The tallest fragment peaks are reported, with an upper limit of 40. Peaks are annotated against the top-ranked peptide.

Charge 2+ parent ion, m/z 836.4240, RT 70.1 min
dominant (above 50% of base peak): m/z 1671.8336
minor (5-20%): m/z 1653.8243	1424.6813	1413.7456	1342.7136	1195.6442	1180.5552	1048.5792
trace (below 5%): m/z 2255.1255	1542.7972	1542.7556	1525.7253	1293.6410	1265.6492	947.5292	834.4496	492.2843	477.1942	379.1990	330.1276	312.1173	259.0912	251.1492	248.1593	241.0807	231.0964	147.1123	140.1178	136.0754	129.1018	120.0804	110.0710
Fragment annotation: 147.1123: y1, 248.1593: y2, 379.1990: y3, 492.2843: y4, 834.4496: y7, 947.5292: y8, 1048.5792: y9, 1195.6442: y10, 1342.7136: y11, 1413.7456: y12, 1542.7972: y13, 259.0912: b2, 330.1276: b3, 477.1942: b4, 1180.5552: b10, 1293.6410: b11, 1424.6813: b12, 1525.7253: b13, 129.1018: y1-H2O, 241.0807: b2-H2O, 312.1173: b3-H2O, 231.0964: a2, 1265.6492: a11, 1671.8336: prec, 120.0804: immonium F
Hits:
* EEAFFTLARDIMTK 0.99
Intensity explained: 88%
Cleavages seen: 11 of 13
Neutral mass: 1670.833 Da
Order not shown by the fragments: A8-D10

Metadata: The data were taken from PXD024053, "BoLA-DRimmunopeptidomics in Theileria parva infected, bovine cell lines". The sample originates from Bos taurus. Note that the peptides were measured with no protease digestion.